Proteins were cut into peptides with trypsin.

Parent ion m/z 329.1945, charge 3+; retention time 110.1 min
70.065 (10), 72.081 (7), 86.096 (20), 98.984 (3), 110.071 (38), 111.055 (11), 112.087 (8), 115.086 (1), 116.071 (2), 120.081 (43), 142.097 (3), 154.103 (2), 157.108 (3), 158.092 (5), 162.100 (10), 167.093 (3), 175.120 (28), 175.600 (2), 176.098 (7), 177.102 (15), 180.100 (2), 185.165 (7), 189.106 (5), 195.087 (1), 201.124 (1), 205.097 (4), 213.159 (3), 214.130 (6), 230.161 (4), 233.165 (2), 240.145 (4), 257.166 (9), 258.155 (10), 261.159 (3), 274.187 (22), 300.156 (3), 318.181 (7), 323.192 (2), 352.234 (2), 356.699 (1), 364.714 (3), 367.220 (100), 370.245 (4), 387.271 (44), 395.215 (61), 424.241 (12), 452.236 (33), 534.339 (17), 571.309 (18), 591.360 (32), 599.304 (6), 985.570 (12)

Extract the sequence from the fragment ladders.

The precursor has m/z 329.1945 and charge 3+, which gives a neutral mass of 984.562 Da.

With water plus a proton (19.018) as the starting point, the y ladder from the C-terminus reads:
y1 175.120: +156.102 = R
y2 274.187: +99.067 = V
y3 387.271: +113.084 = L/I
y4 534.339: +147.068 = F
y5 591.360: +57.021 = G
Mass difference, last y ion to MH+: 394.21 = an unassigned stretch

b ladder (N-terminus first), start = proton (1.007):
b2 258.155: +257.148 = a gap (could be E + K, or R + T, in either order)
b3 395.215: +137.060 = H
b4 452.236: +57.021 = G
b5 599.304: +147.068 = F
Final b -> MH+ less water: 368.25 = an unassigned stretch

Reading, N- to C-terminus: <gap 257.148>HGFLVR (unresolved stretches are given as masses). I and L are not distinguished.

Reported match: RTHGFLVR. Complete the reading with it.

257.148 Da is RT, whose residues add up to 257.149.
Calculated mass 984.562 Da; observed 984.562 Da.

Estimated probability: 99%
Peaks accounted for: 367.220 a3, 395.215 b3, 387.271 y3, 120.081 imm. F, 110.071 imm. H, 452.236 b4, 591.360 y5, 175.120 y1, 274.187 y2, 86.096 imm. L/I, 571.309 a5, 534.339 y4, 177.102 int. GF-CO, 985.570 p, 424.241 a4, 258.155 b2, 112.087 imm. R-NH3, 185.165 int. LV-CO, 318.181 int. GFL, 72.081 imm. V, 599.304 b5, 189.106 b3-H2O++, 158.092 y1-NH3, 205.097 int. GF, 230.161 a2, 370.245 y3-NH3, 240.145 b2-H2O, 213.159 int. LV, 364.714 y6++, 300.156 b5++, 157.108 y1-H2O, 167.093 int. HG-CO, 261.159 int. FL, 233.165 int. FL-CO, 323.192 p-H2O+++, 195.087 int. HG, 356.699 b6++